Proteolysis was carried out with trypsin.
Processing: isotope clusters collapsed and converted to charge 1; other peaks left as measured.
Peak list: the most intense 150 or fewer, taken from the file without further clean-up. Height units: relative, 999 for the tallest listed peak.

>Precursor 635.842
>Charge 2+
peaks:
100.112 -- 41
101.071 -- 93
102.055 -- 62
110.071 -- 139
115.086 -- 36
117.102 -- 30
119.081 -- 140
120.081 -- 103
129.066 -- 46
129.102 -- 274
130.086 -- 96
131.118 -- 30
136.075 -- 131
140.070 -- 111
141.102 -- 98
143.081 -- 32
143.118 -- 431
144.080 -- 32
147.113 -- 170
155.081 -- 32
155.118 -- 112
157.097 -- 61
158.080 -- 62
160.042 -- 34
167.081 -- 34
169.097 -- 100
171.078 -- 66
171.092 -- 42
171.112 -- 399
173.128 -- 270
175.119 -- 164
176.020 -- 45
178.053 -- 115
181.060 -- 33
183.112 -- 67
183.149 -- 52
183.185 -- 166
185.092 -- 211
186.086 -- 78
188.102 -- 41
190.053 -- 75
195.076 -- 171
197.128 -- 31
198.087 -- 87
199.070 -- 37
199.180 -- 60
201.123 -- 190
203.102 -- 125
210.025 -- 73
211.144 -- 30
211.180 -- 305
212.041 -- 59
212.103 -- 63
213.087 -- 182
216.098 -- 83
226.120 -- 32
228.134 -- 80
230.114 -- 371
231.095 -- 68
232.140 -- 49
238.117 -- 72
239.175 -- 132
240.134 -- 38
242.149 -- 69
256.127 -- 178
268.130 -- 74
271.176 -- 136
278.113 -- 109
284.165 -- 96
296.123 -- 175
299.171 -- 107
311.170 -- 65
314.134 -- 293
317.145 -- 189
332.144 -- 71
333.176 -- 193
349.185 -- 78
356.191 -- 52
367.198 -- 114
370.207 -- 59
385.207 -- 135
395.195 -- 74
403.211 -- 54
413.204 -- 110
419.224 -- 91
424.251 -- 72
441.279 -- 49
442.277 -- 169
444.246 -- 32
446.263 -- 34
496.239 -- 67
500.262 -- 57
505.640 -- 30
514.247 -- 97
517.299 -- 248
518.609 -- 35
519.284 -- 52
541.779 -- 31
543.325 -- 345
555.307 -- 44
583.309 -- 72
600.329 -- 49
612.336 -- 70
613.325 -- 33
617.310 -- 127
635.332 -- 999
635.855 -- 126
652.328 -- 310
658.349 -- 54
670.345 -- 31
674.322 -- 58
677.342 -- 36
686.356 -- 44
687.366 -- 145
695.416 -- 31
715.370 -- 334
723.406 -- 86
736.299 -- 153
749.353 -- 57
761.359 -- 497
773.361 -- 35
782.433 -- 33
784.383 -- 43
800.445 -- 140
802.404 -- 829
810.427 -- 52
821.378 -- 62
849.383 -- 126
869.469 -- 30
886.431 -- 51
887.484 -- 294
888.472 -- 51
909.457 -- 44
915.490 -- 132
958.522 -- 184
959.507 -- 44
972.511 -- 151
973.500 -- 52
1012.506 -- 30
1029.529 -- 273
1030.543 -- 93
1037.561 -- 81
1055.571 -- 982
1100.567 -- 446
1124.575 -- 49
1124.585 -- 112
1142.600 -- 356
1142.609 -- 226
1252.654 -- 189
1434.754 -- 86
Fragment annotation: 175.12 (y1+ +R), 232.14 (y2+ +G), 442.28 (y4+ +PL), 543.33 (y5+ +T), 658.35 (y6+ +D), 715.37 (y7+ +G), 802.40 (y8+ +S), 915.49 (y9+ +L), 972.51 (y10+ +G), 1029.53 (y11+ +G), 1100.57 (y12+ +A), 171.11 (b2+ +AV), 242.15 (b3+ +A), 299.17 (b4+ +G), 356.19 (b5+ +G), 613.33 (b8+ +LSG), 349.19 (y7-H2O++), 1012.51 (y11-NH3+), 541.78 (y12-H2O++), 143.12 (a2+), 271.18 (a4+), 186.09 (internal AGG), 228.13 (internal VAG), 296.12 (internal DTP-H2O), 314.13 (internal DTP)
Proposed sequence: AVAGGLSGDTPLGR, probability 0.99
Elemental formula: C53H91N17O19; Calculated mass: 1269.6677 Da; Residues whose order the peaks leave open: A1-V2, P11-L12